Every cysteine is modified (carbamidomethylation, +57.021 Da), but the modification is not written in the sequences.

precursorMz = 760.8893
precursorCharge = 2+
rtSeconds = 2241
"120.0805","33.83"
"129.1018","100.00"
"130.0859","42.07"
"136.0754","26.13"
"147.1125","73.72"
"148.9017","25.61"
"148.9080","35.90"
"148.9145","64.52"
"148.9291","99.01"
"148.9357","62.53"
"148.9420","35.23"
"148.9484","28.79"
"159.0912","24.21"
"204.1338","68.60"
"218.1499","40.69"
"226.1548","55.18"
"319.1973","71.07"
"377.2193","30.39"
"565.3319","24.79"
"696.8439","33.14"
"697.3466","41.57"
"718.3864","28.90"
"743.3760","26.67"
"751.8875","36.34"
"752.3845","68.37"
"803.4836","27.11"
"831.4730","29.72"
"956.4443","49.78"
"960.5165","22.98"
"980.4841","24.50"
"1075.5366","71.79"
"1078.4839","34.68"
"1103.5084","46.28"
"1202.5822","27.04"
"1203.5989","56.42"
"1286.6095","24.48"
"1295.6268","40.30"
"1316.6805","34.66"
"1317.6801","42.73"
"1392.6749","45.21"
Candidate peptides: unassigned

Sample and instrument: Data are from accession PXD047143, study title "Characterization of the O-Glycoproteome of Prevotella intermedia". The sample originates from Prevotella intermedia ATCC 25611 = DSM 20706. Sample conditions: strain: ATCC 25611. Proteins were subjected to digestion with trypsin. Mass spectrometer used: Orbitrap Fusion Lumos.